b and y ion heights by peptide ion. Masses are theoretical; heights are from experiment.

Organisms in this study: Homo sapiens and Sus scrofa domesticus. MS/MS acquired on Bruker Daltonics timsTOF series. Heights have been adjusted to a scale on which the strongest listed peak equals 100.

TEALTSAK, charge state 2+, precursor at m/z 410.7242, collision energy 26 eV
```
#1 231.10/100 b2
#2 302.13/20 b3
#3 305.18/28 y3
#4 406.23/53 y4
#5 519.31/49 y5
#6 590.35/67 y6
#7 719.39/27 y7
```

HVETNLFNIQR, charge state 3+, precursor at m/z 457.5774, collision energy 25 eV
```
#1 416.26/49 y3
#2 530.30/80 y4
#3 581.27/100 b5
#4 677.37/43 y5
#5 694.35/36 b6
#6 841.42/67 b7
```

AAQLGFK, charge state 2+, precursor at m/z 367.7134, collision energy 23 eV
```
#1 271.14/27 b3
#2 294.18/36 y2
#3 351.20/62 y3
#4 441.25/26 b5
#5 464.29/73 y4
#6 592.35/65 y5
#7 663.38/100 y6
```

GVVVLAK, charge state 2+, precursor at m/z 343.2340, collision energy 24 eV
```
#1 218.15/100 y2
#2 331.23/56 y3
#3 430.30/59 y4
#4 529.37/86 y5
#5 539.36/43 b6
#6 628.44/29 y6
```

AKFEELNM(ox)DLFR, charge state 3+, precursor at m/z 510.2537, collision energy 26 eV
```
#1 322.19/88 y2
#2 435.27/46 y3
#3 476.25/86 b4
#4 550.30/100 y4
#5 605.29/69 b5
#6 697.33/32 y5
#7 811.38/58 y6
```

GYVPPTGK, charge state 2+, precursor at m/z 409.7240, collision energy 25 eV
```
#1 204.13/27 y2
#2 221.09/9 b2
#3 305.18/15 y3
#4 402.23/28 y4
#5 499.29/100 y5
#6 598.36/24 y6
```

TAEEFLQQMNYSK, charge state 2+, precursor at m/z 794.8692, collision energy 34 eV
```
#1 234.14/59 y2
#2 302.13/100 b3
#3 397.21/60 y3
#4 431.18/90 b4
#5 511.25/42 y4
#6 578.25/95 b5
#7 642.29/58 y5
#8 691.33/46 b6
#9 770.35/75 y6
#10 819.39/45 b7
#11 898.41/77 y7
#12 947.45/23 b8
#13 1011.49/60 y8
#14 1078.49/9 b9
#15 1158.56/63 y9
#16 1192.53/8 b10
#17 1355.59/8 b11
#18 1416.65/33 y11
```

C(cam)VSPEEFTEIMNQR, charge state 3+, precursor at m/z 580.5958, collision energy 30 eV
```
#1 347.14/50 b3
#2 417.22/48 y3
#3 444.19/43 b4
#4 548.26/64 y4
#5 573.23/27 b5
#6 661.35/100 y5
#7 702.28/43 b6
#8 740.84/46 y12++
#9 790.37/26 y13++
#10 790.39/53 y6
#11 849.34/15 b7
#12 891.44/37 y7
#13 1038.50/37 y8
#14 1079.44/13 b9
```

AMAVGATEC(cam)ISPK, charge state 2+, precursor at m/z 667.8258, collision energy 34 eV
```
#1 203.08/64 b2
#2 244.17/64 y2
#3 274.12/100 b3
#4 331.20/30 y3
#5 373.19/44 b4
#6 604.31/26 y5
#7 733.35/33 y6
#8 834.40/41 y7
#9 905.44/37 y8
#10 962.46/66 y9
#11 1061.53/29 y10
#12 1132.57/29 y11
```

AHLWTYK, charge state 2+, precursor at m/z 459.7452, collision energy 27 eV
```
#1 310.18/100 y2
#2 411.22/95 y3
#3 508.27/99 b4
#4 597.30/74 y4
#5 609.31/41 b5
#6 710.39/92 y5
```

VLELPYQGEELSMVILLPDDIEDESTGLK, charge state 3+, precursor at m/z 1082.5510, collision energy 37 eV
```
#1 455.29/39 b4
#2 659.80/100 y12++
#3 715.40/66 b6
#4 716.35/44 y13++
#5 749.37/49 y7
#6 878.41/23 y8
#7 1029.53/64 b9
#8 1158.57/55 b10
#9 1318.60/33 y12
```